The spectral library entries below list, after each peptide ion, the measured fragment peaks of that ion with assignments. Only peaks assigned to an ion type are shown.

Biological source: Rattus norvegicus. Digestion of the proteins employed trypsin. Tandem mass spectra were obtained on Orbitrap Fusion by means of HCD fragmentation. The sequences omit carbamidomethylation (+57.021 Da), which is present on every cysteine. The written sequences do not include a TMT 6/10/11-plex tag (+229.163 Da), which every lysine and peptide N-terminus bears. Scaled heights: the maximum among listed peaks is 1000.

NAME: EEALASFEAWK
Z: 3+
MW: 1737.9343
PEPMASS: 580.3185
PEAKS
120.08=577 Imm-F,159.09=169 Imm-W,230.17=406 whole tag,273.17=65 y2-NH3^2,359.21=52 b1,376.28=1000 y1,488.26=165 b2,531.30=48 a3
559.29=424 b3,562.36=273 y2,617.35=274 y9-H2O^2,633.39=179 y3,644.38=44 a4,672.38=331 b4,743.41=220 b5,762.43=58 y4
812.44=200 b6-H2O,813.44=205 b6-H2O iso1,830.45=149 b6
Confidence: high

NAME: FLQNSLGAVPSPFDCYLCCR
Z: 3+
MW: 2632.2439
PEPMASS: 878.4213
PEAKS
120.08=232 Imm-F,136.08=86 Imm-Y,157.10=83 int(PS-CO),175.12=120 y1,185.09=75 int(PS),197.13=73 int(VP),217.13=162 int(PF-CO),230.17=1000 whole tag
242.15=61 int(LQ),245.13=61 int(PF),329.18=68 int(SLGA),349.24=79 a1,360.16=169 int(PFD),377.24=248 b1,478.15=70 y3-NH3,490.32=349 b2
495.18=72 y3,608.27=95 y4,618.38=389 b3,732.42=352 b4,771.33=73 y5,791.47=128 a5,801.45=225 b5-H2O,819.46=434 b5
931.36=406 y6,932.54=84 b6,989.56=388 b7,1032.61=89 a8,1046.38=207 y7,1060.60=239 b8,1193.46=93 y8,1474.59=239 y11
Confidence: high